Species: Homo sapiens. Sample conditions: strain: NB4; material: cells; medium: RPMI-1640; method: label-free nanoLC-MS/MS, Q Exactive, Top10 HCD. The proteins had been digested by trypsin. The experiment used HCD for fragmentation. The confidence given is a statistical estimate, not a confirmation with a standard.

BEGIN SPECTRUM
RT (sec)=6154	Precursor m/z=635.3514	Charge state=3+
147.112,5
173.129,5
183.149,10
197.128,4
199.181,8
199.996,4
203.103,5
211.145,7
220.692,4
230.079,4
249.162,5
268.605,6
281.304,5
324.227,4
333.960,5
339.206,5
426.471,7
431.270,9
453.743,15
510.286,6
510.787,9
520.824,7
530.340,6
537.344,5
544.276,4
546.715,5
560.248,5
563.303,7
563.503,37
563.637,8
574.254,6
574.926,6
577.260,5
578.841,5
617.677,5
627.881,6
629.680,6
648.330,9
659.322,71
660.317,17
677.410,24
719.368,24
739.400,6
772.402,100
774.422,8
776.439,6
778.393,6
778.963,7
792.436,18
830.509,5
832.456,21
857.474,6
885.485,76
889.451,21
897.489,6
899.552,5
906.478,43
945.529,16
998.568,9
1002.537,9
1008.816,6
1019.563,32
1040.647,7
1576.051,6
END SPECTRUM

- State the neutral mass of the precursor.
  M = (m/z − 1.00728) × 3 = 1903.032 Da.

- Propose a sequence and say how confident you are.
  (-17.03)-QRYLDLILNDFVRQK [confident]

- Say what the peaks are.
  147.112 y1, 230.079 int(ND), 339.206 y5²⁺, 431.270 y3, 453.743 y7²⁺, 510.286 y8²⁺, 530.340 y4, 629.680 p-NH3³⁺, 659.322 b5, 677.410 y5, 772.402 b6, 774.422 y6-H2O, 792.436 y6, 885.485 b7, 889.451 y7-NH3, 906.478 y7, 998.568 b8, 1002.537 y8-NH3, 1019.563 y8